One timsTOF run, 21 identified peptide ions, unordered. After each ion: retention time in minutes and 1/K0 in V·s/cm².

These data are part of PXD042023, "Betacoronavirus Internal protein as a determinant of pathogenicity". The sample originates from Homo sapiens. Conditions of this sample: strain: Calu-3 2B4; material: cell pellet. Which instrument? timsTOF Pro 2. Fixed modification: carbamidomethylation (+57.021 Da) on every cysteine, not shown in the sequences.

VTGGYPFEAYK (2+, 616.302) RT 31.0 min; 1/K0 = 0.942
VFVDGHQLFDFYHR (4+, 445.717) RT 40.5 min; 1/K0 = 0.774
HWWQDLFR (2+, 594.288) RT 43.2 min; 1/K0 = 0.924
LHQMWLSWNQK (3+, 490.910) RT 35.0 min; 1/K0 = 0.766
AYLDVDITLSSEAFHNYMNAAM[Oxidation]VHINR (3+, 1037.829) RT 49.3 min; 1/K0 = 1.233
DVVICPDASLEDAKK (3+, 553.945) RT 30.2 min; 1/K0 = 0.849
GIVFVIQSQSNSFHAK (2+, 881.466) RT 35.8 min; 1/K0 = 1.139
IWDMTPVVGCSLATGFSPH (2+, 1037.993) RT 49.9 min; 1/K0 = 1.197
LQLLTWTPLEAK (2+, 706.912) RT 37.9 min; 1/K0 = 1.031
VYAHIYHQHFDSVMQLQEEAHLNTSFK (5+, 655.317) RT 37.0 min; 1/K0 = 0.942
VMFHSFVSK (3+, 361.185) RT 24.8 min; 1/K0 = 0.729
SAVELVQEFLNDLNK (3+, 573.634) RT 56.2 min; 1/K0 = 0.847
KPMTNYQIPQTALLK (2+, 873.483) RT 34.4 min; 1/K0 = 1.100
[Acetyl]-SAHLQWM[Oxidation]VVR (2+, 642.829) RT 34.9 min; 1/K0 = 0.966
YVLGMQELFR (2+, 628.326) RT 45.1 min; 1/K0 = 0.950
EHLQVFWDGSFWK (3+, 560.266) RT 45.9 min; 1/K0 = 0.787
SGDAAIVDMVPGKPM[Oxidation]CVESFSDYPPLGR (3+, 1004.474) RT 44.6 min; 1/K0 = 1.061
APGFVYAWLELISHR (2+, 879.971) RT 54.3 min; 1/K0 = 1.169
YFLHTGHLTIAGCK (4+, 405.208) RT 27.2 min; 1/K0 = 0.809
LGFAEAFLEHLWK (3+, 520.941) RT 51.9 min; 1/K0 = 0.829
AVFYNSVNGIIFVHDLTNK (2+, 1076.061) RT 46.3 min; 1/K0 = 1.325